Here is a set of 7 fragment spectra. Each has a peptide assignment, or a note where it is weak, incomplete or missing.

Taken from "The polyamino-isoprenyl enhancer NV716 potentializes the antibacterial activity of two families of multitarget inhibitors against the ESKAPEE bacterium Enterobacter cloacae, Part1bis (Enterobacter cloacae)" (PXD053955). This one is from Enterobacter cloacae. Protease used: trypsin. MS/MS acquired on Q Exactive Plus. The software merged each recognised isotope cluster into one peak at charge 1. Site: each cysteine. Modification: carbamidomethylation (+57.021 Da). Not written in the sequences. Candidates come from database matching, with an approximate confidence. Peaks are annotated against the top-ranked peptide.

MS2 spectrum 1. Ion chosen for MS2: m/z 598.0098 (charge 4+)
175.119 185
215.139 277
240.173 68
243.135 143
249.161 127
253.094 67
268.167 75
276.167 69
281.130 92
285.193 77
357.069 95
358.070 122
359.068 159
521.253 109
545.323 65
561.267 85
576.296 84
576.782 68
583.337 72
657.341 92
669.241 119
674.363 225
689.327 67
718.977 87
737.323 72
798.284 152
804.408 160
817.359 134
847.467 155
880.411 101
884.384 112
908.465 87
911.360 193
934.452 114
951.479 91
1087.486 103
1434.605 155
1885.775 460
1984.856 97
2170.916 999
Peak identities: no ion series assigned
Peptide candidates: no peptide assigned
Observed mass: 2388.010 Da

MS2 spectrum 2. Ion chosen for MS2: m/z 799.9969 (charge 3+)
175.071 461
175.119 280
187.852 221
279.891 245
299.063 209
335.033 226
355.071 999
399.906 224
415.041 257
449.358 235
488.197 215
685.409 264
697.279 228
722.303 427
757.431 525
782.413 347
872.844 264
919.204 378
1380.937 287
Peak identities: no ion series assigned
Peptide candidates: no peptide assigned
Observed mass: 2396.969 Da

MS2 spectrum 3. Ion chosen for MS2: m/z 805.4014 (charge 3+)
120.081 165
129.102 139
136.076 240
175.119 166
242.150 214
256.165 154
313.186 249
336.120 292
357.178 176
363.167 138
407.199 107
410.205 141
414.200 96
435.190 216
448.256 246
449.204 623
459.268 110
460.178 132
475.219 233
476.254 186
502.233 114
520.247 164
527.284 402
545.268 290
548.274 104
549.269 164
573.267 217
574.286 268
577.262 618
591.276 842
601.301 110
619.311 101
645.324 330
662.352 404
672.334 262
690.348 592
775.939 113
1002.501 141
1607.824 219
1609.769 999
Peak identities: no ion series assigned
Peptide candidates: none found
Observed mass: 2413.182 Da

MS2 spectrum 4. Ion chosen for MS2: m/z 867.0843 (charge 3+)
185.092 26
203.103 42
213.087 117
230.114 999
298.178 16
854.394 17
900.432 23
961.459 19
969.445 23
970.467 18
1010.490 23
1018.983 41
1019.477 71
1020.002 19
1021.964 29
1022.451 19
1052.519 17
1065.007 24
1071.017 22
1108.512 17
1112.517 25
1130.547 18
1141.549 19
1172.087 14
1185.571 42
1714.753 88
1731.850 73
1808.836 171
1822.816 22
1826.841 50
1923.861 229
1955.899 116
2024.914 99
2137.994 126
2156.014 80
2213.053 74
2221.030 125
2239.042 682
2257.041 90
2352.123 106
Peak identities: no ion series assigned
Peptide candidates: unidentified
Observed mass: 2598.231 Da

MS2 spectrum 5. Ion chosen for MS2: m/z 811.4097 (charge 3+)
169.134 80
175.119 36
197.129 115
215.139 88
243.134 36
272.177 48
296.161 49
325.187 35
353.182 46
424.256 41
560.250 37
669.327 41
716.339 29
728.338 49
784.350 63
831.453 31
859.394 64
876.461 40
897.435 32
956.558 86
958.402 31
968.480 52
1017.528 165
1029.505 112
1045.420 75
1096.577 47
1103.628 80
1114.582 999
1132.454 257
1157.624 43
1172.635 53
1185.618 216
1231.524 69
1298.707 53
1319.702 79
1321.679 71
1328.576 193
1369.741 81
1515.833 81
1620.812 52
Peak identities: no ion series assigned
Peptide candidates: no peptide assigned
Observed mass: 2431.207 Da

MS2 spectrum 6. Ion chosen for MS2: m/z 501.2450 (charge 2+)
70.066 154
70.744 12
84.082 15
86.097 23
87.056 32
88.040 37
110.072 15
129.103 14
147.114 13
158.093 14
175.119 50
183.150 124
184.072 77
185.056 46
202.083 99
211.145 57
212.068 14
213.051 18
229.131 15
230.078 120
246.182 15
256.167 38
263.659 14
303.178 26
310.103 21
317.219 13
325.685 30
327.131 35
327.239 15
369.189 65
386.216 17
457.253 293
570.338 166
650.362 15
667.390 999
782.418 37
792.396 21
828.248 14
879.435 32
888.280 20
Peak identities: no ion series assigned
Peptide candidates: unidentified
Observed mass: 1000.475 Da

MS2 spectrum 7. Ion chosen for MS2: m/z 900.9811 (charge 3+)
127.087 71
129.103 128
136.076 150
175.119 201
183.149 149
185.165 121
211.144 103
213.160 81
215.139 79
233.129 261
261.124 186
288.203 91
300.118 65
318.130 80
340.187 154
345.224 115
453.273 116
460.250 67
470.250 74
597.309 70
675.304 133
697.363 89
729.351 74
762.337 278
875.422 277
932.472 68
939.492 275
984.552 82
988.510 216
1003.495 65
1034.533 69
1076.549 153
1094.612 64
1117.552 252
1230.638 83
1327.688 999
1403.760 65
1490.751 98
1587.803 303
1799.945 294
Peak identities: no ion series assigned
Peptide candidates: not identified
Observed mass: 2699.921 Da